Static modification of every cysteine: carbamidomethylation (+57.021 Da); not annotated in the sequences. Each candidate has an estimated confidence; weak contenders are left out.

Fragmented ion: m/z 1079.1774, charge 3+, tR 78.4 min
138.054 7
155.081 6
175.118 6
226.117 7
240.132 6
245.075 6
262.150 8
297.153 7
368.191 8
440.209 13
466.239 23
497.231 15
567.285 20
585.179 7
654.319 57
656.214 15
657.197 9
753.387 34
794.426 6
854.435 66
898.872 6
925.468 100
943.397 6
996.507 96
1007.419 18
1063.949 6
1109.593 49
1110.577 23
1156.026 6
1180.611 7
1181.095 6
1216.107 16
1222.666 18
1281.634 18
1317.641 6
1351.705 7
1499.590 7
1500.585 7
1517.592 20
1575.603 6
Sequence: EDENDAMADADRLAGPAAAELLAATVSTGFSR (99%)
Calculated mass: 3234.5099 Da
Error: +0.1 ppm
Bonds covered: 16 of 31
Protein match: Protein MENT (MENT, Q9BUN1)
Precursor neutral mass: 3234.510 Da
Order not shown by the fragments: E1-D2, E3-A6, M7-A8, D9-A14, G15-A19, G29-F30
Fragment ions: 925.468 = y9, 996.507 = y10, 854.435 = y8, 654.319 = y6, 1109.593 = y11, 753.387 = y7, 466.239 = y4, 567.285 = y5, 1517.592 = b14, 1281.634 = y26++, 1222.666 = y12, 1007.419 = b20++, 656.214 = b6-H2O, 440.209 = internal PAAAE, 657.197 = b6-NH3, 262.150 = y2, 368.191 = y7-H2O++, 585.179 = b5-H2O, 1500.585 = b14-NH3, 1180.611 = y24++, 226.117 = internal AGP, 1499.590 = b14-H2O, 1351.705 = y13, 297.153 = internal AGPA, 1063.949 = b21++, 155.081 = internal GP, 175.118 = y1, 898.872 = b18-NH3++, 240.132 = internal PAA, 1156.026 = b23++, 245.075 = b2

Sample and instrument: The sample comes from Homo sapiens. Conditions of this sample: material: ejaculated spermatozoa. Fragmentation type: HCD.